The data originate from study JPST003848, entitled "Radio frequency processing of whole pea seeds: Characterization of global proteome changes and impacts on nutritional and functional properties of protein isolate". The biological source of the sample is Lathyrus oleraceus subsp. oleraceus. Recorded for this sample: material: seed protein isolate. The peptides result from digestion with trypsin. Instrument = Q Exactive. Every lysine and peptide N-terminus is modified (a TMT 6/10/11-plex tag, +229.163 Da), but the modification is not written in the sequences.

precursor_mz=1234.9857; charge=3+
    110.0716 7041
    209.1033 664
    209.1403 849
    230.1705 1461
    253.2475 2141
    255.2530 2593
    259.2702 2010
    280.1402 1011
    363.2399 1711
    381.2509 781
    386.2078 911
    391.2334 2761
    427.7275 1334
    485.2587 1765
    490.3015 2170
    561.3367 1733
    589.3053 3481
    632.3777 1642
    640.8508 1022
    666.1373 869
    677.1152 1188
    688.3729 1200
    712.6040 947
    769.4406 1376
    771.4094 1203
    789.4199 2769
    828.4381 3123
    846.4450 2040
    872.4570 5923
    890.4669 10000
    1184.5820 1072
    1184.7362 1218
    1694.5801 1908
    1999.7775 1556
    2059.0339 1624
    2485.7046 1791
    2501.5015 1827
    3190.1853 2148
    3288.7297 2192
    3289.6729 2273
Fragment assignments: H immonium (110.0716); int AH (209.1033); whole tag (230.1705); int AAH (280.1402); int PPPV (391.2334); int PPPVV (490.3015); int PPPVVA (561.3367); b3 (589.3053); b4 (688.3729); b5-H2O (771.4094); b5 (789.4199); y5 (828.4381); b6-H2O (872.4570); b6 (890.4669)
Candidates, best first: {"TEEVTTPPPVVAAHVPTETTATTTTIHEGEK": 0.60, "none of these": 0.40}